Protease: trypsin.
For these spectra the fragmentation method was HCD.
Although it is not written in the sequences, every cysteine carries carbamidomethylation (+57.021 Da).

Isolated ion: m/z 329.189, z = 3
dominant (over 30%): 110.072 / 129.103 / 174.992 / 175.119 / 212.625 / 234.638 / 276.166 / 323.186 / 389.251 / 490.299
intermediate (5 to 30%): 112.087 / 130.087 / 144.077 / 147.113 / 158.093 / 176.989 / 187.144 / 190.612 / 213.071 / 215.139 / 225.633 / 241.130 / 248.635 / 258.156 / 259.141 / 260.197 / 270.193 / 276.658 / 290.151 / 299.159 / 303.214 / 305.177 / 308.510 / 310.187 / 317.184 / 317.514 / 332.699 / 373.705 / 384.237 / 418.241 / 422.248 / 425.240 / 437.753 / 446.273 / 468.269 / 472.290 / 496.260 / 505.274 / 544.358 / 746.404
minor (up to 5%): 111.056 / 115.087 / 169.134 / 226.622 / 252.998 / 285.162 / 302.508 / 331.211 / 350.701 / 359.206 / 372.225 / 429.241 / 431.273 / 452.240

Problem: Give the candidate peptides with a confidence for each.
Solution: TRTHTLTR - 99%

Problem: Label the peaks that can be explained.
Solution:
175.119  y1+
276.166  y2+
389.251  y3+
490.299  y4+
258.156  b2+
359.206  b3+
496.260  b4+
248.635  b4++
299.159  b5++
158.093  y1-NH3+
259.141  y2-NH3+
372.225  y3-NH3+
472.290  y4-H2O+
305.177  y5-H2O++
241.130  b2-NH3+
290.151  b5-H2O++
331.211  a3+
468.269  a4+
323.186  precursor-H2O+++
187.144  TL-CO internal
215.139  TL internal
110.072  imm(H)
112.087  imm(R-NH3)

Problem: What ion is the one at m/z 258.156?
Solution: m/z 258.156 is identified as b2+, representing the first 2 residues (TR), charge 1+.

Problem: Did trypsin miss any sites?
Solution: Cleavage did not occur after R2; the total is 1.

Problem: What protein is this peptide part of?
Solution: Neurosecretory protein VGF (VGF, O15240, Homo sapiens), residues 187 to 194 (shared; other genes: 1).